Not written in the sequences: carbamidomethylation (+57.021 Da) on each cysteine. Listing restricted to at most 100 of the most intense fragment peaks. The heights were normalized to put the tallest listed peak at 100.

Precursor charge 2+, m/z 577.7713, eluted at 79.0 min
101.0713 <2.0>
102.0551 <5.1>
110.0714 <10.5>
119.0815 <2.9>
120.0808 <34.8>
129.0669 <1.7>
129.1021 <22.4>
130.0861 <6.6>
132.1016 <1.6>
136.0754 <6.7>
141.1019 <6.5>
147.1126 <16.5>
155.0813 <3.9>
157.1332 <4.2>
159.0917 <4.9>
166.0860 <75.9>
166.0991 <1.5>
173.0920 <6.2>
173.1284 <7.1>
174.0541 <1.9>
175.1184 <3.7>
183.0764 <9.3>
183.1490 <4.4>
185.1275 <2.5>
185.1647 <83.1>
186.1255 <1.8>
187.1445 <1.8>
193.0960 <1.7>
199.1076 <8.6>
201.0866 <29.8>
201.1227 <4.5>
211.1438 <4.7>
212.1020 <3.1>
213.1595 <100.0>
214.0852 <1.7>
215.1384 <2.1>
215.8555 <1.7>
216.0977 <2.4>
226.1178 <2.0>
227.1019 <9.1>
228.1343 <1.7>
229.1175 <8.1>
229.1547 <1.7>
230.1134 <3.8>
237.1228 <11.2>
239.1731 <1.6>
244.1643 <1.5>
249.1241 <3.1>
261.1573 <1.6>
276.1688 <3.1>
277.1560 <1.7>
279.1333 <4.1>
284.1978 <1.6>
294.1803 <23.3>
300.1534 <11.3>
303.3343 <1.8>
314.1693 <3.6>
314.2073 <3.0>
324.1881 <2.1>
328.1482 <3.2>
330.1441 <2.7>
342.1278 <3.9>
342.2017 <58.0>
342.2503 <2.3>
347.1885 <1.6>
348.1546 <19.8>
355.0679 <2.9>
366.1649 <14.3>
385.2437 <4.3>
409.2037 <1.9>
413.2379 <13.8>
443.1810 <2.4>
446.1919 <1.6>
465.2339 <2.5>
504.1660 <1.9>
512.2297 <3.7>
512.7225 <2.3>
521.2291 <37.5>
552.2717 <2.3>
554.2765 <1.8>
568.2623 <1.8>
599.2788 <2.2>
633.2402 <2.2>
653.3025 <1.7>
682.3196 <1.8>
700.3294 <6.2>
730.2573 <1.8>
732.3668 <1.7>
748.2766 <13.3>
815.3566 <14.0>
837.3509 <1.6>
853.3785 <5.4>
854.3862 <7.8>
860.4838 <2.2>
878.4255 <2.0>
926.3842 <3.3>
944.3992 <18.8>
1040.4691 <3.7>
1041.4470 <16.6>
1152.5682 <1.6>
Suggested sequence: IPEDTW(kyn)DFK (confidence 90%)
Elemental formula: C53H75N11O18
Precursor mass error: -1.0 ppm
Intensity explained: 28%
Backbone bonds with an ion: 8 of 8
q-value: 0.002
Precursor neutral mass: 1153.528 Da
Order taken from the database: none
Fragment matches:
- imm(E), 102.0551
- imm(F), 120.0808
- y1-H2O, 129.1021
- y1-NH3, 130.0861
- y1, 147.1126
- imm(W), 159.0917
- a2, 183.1490
- b2, 211.1438
- y2-H2O, 276.1688
- y2-NH3, 277.1560
- y2, 294.1803
- int(PED), 342.1278
- y3, 409.2037
- y8++, 521.2291
- y4, 599.2788
- y5-H2O, 682.3196
- y5, 700.3294
- int(PEDTW(kyn)D), 748.2766
- y6, 815.3566
- y7-H2O, 926.3842
- y7, 944.3992
- y8, 1041.4470

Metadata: Protein digestion was performed with trypsin. These are HCD spectra.